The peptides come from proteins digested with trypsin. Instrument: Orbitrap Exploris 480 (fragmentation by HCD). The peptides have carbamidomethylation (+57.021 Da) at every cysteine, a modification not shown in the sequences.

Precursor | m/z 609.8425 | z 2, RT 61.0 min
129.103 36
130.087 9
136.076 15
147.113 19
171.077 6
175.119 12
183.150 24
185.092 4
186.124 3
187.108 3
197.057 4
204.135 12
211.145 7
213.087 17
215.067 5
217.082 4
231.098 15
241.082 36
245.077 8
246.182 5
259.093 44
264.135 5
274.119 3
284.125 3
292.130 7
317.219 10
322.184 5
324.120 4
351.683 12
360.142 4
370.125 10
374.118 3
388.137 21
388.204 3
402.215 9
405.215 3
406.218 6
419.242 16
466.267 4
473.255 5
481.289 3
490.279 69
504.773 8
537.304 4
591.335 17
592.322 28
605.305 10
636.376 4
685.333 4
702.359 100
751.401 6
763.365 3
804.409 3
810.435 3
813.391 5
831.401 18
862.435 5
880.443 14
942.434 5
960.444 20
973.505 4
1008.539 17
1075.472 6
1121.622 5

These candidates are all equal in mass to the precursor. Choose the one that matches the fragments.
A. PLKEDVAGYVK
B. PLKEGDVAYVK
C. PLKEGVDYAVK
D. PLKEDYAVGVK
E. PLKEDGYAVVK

A, i.e. PLKEDVAGYVK.

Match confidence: very high
Peak assignments:
147.113	y1+
246.182	y2+
466.267	y4+
537.304	y5+
636.376	y6+
751.401	y7+
880.443	y8+
1008.539	y9+
504.773	y9++
1121.622	y10+
211.145	b2+
810.435	b8+
973.505	b9+
129.103	y1-H2O+
130.087	y1-NH3+
862.435	y8-H2O+
183.150	a2+
136.076	imm(Y)